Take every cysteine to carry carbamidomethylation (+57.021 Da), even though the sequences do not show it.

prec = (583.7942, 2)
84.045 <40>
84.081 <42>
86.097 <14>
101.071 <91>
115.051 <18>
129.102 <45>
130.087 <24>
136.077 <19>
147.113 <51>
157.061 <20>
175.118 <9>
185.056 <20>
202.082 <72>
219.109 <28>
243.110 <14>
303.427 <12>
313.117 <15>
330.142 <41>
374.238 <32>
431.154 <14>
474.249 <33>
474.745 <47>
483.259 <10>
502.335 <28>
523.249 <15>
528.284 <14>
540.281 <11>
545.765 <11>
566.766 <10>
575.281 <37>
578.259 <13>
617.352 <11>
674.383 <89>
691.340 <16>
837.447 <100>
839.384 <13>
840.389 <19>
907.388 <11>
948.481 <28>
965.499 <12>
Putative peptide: SNQYGDKNLK
Match confidence: very high, 99%
Cleavages seen: 9 of 9
Protein match: Ribose-phosphate pyrophosphokinase (prs, A0ABM5M3B0)
Species: Bacillus atrophaeus
Assigned peaks: [(84.045, "Q-NH3 immonium"), (84.081, "K-NH3 immonium"), (86.097, "L/I immonium"), (101.071, "Q immonium"), (129.102, "y(1)-H2O+"), (130.087, "y(1)-NH3+"), (136.077, "Y immonium"), (147.113, "y(1)+"), (185.056, "b(2)-NH3+"), (202.082, "b(2)+"), (243.110, "internal NQ"), (313.117, "b(3)-NH3+"), (330.142, "b(3)+"), (374.238, "y(3)+"), (474.249, "y(8)-H2O++"), (474.745, "y(8)-NH3++"), (483.259, "y(8)++"), (502.335, "y(4)+"), (540.281, "y(9)++"), (575.281, "parent-NH3++"), (617.352, "y(5)+"), (674.383, "y(6)+"), (837.447, "y(7)+"), (907.388, "b(8)+"), (948.481, "y(8)-NH3+"), (965.499, "y(8)+")]

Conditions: Species of origin: Bacillus atrophaeus ATCC 9372. The sample: strain: ATCC 9372; material: spores; extract: SDS-PAGE single band, trypsin digest. Digested with trypsin. Spectrometer: Q Exactive HF.